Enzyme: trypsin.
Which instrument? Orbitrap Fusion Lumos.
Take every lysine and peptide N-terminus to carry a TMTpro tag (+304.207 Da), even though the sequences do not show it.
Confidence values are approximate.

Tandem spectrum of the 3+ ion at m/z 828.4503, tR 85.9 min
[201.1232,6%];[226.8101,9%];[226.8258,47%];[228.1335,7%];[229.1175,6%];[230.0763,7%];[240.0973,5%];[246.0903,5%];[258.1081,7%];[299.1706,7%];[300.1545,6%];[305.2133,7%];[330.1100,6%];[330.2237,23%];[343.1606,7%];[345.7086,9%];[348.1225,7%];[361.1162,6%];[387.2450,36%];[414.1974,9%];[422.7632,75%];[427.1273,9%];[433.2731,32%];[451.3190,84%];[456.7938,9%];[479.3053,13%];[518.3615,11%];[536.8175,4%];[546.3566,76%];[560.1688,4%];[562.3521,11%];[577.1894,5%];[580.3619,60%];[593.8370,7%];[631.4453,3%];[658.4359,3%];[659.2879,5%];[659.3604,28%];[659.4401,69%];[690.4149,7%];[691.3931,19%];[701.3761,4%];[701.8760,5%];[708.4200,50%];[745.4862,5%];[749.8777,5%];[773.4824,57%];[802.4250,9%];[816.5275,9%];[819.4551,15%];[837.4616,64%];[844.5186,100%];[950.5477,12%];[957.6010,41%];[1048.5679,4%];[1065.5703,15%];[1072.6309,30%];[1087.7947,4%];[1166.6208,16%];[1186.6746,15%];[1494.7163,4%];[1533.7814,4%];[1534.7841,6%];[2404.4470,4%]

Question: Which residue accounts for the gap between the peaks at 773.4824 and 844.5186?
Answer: Measured gap 71.0362 versus residue mass 71.0371: a match to alanine (A).

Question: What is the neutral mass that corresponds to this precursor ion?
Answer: It is 2482.329 Da, since (m/z − 1.00728) × 3 gives that value.

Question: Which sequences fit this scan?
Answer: QIINAIDNMTDIEQEK
P(correct): 0.99

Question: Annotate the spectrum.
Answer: 451.32 y1 | 580.36 y2 | 708.42 y3 | 837.46 y4 | 950.55 y5 | 1065.57 y6 | 1166.62 y7 | 433.27 b1 | 546.36 b2 | 659.44 b3 | 773.48 b4 | 844.52 b5 | 957.60 b6 | 1072.63 b7 | 1186.67 b8 | 1533.78 b11 | 562.35 y2-H2O | 690.41 y3-H2O | 691.39 y3-NH3 | 345.71 y3-H2O++ | 819.46 y4-H2O | 518.36 a2 | 631.45 a3 | 745.49 a4 | 816.53 a5 | 201.12 internal ID-CO | 228.13 internal IN | 229.12 internal ID | 230.08 internal DN | 240.10 internal EQ-H2O | 246.09 internal NM | 258.11 internal EQ | 299.17 internal INA | 300.15 internal AID | 330.11 internal MTD-H2O | 343.16 internal IDN | 348.12 internal MTD | 361.12 internal DNM | 414.20 internal NAID | 305.21 whole tag | 1534.78 b11 isotope

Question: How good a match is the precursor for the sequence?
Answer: The calculated m/z is 828.4484, so the error is +2.3 ppm.

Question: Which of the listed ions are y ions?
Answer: y1, y2, y3, y4, y5, y6 and y7.

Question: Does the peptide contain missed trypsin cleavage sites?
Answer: The peptide contains none.

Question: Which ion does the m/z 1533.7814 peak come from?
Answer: m/z 1533.7814 = b11; the first 11 residues (QIINAIDNMTD), charge 1+.